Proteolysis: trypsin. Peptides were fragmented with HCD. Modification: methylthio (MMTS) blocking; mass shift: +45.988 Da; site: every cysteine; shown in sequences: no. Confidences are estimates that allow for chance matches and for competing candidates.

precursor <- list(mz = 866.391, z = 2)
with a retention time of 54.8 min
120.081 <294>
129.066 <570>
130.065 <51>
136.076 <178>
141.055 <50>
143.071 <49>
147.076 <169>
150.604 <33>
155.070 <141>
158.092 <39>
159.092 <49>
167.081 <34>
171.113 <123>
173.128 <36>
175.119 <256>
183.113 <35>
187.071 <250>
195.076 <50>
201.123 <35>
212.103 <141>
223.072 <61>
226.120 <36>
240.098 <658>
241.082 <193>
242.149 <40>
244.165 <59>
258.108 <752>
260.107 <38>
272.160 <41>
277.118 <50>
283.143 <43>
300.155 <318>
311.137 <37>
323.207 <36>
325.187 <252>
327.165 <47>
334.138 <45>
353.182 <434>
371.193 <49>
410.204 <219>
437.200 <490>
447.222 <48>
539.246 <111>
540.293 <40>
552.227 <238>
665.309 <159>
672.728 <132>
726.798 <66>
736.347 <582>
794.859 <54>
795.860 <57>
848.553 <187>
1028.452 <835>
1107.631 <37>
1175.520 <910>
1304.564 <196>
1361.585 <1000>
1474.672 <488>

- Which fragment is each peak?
  175.12 y1 +R
437.20 y3 +CL
552.23 y4 +D
665.31 y5 +L
736.35 y6 +A
1028.45 y8 +YE
1175.52 y9 +F
1304.56 y10 +E
1361.59 y11 +G
1474.67 y12 +L
258.11 b2 +EQ
371.19 b3 +L
158.09 y1-NH3
240.10 b2-H2O
241.08 b2-NH3
353.18 b3-H2O
410.20 b4-H2O
539.25 b5-H2O
171.11 internal LG
187.07 internal GE
242.15 internal QL
277.12 internal EF
283.14 internal FY-CO
300.16 internal LGE
311.14 internal FY
334.14 internal GEF
447.22 internal LGEF
120.08 immonium F
136.08 immonium Y

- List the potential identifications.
  - EQLGEFYEALDCLR [99%]

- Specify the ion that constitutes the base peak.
  m/z 1361.585 is identified as y11, representing the last 11 residues (GEFYEALDCLR), charge 1+.

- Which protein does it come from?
  Alpha-1-acid glycoprotein 1 (ORM1, P02763, Homo sapiens), residues 154 to 167.

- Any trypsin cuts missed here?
  The peptide contains none.